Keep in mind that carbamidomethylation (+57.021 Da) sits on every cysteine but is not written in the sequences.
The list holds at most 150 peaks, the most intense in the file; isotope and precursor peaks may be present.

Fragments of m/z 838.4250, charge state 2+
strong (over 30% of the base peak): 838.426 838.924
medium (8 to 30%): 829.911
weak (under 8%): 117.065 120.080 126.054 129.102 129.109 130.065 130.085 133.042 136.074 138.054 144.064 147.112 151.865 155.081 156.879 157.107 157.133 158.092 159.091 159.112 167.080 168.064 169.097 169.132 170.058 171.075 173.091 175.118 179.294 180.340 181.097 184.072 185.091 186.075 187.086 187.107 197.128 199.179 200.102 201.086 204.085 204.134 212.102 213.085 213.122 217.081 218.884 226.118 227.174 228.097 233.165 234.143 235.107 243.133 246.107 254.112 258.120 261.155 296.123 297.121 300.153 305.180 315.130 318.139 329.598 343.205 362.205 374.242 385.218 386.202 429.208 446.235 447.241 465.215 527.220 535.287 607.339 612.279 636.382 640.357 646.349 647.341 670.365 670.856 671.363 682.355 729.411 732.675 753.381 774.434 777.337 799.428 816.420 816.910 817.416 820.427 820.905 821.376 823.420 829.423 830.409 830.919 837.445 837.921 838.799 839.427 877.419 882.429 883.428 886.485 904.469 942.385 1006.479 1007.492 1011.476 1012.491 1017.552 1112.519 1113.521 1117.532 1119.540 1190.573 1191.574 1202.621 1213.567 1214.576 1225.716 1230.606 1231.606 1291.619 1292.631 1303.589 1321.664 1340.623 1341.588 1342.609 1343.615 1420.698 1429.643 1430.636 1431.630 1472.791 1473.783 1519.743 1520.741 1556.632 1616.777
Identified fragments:
y(1)	175.118
y(4)	446.235
y(6)	646.349
y(8)	877.419
y(9)	1006.479
y(10)	1119.540
y(11)	1190.573
y(12)	1291.619
y(13)	1420.698
y(14)	1519.743
b(3)	385.218
b(7)	799.428
b(10)	1117.532
b(11)	1230.606
y(1)-H2O	157.107
y(1)-NH3	158.092
y(4)-NH3	429.208
b(9)-H2O	1012.491
b(11)-NH3	1213.567
a(11)	1202.621
prec-H2O 2+	829.423
prec-NH3 2+	829.911
prec 2+	838.426
imm. C(cam)	133.042
y(4) 13C	447.241
prec-NH3 2+ 13C	830.409
prec 2+ 13C	838.924
prec 2+ 13C2	839.427
y(11) 13C	1191.574
b(11)-NH3 13C	1214.576
b(11) 13C	1231.606
y(12) 13C	1292.631
y(14) 13C	1520.741
Ranked matches:
#1 RVETALEACSLPSSR 0.99
Formula: C68H118N22O25S
Calculated monoisotopic mass: 1674.8359 Da
Intensity explained: 75%
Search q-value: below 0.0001
From protein: 1-phosphatidylinositol 4,5-bisphosphate phosphodiesterase beta-1 (Plcb1, Q9Z1B3)
Protein positions: 184-198

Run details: The material is from Mus musculus. Experimental condition: genotype: wild type. Digest: trypsin. Acquired on Q Exactive Plus with HCD.